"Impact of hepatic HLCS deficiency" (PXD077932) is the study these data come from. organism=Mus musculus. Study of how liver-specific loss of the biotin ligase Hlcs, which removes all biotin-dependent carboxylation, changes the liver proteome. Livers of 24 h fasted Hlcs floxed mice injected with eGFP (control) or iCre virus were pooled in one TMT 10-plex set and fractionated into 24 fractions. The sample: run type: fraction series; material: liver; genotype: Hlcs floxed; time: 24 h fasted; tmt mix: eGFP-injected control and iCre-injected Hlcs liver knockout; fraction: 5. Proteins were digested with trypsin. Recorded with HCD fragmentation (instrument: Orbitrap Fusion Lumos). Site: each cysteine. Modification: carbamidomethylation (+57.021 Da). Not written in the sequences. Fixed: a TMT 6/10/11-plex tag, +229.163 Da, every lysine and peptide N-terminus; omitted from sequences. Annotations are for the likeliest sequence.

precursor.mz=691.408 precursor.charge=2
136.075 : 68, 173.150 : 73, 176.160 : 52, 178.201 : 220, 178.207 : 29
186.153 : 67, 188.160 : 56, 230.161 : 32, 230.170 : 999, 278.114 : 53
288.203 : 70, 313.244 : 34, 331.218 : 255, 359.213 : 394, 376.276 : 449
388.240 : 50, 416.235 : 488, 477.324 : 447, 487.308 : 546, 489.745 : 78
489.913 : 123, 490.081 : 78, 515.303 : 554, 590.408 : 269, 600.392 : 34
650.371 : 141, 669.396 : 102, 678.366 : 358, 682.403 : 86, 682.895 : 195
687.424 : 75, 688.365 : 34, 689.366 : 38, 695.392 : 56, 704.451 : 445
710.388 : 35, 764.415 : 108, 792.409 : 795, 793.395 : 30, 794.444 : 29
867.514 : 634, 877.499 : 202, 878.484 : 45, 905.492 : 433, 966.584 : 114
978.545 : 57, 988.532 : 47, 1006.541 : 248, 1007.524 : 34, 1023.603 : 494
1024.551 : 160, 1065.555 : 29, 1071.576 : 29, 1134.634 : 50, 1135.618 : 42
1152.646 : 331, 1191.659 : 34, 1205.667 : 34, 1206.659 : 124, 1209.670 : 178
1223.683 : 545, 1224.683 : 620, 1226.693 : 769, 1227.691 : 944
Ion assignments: 376.276: y1+, 477.324: y2+, 590.408: y3+, 704.451: y4+, 867.514: y5+, 966.584: y6+, 1023.603: y7+, 359.213: b1+, 416.235: b2+, 515.303: b3+, 678.366: b4+, 792.409: b5+, 905.492: b6+, 1006.541: b7+, 687.424: y4-NH3+, 988.532: b7-H2O+, 331.218: a1+, 388.240: a2+, 487.308: a3+, 650.371: a4+, 764.415: a5+, 877.499: a6+, 978.545: a7+, 682.403: precursor-H2O++, 682.895: precursor-NH3++, 278.114: int. YN, 136.075: imm(Y), 230.170: whole tag
Assignment: EGVYNLTK
Conf.: confident
Modifications: only the fixed ones
Elemental formula: C57[13C]8H106N12[15N]2O18
Monoisotopic mass: 1380.8019 Da
Intensity explained: 63%
Backbone bonds with an ion: 7 of 7
Source protein: Peroxisomal trans-2-enoyl-CoA reductase (Pecr, Q99MZ7)
Protein positions: 176-183
Protein's organism: Mus musculus
Neutral mass: 1380.801 Da